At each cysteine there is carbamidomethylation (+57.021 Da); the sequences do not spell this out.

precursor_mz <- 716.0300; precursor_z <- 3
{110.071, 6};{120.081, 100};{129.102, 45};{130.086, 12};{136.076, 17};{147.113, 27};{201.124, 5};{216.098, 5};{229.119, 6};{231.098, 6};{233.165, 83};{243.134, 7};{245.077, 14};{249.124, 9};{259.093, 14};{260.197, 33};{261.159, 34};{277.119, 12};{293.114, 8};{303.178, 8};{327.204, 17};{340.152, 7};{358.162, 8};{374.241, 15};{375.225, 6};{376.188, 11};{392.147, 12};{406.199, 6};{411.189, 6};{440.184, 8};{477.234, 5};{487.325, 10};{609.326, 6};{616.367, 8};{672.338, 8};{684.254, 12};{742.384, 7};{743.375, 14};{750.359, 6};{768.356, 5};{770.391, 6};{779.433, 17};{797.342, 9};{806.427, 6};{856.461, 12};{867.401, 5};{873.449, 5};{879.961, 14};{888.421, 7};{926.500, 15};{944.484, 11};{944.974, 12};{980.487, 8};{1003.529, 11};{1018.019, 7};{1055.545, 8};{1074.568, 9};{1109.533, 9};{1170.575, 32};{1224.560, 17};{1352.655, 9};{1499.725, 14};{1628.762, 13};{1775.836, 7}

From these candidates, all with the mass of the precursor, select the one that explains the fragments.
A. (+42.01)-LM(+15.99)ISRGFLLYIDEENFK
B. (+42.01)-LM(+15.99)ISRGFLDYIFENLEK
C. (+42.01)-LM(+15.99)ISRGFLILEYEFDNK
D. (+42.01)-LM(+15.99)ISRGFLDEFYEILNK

The answer is (+42.01)-LM(+15.99)ISRGFLDEFYEILNK, option D.

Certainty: 99%
Peak identities:
- 120.081: immonium F
- 129.102: y1-18
- 261.159: y2
- 1170.575: y9
- 147.113: y1
- 779.433: y6
- 136.076: immonium Y
- 926.500: y7
- 374.241: y3
- 392.147: int DEF
- 130.086: y1-17
- 376.188: int FLD
- 487.325: y4
- 616.367: y5
- 1055.545: y8
- 440.184: int EFY
- 358.162: int LDE
- 340.152: int LDE-18
- 406.199: int YEI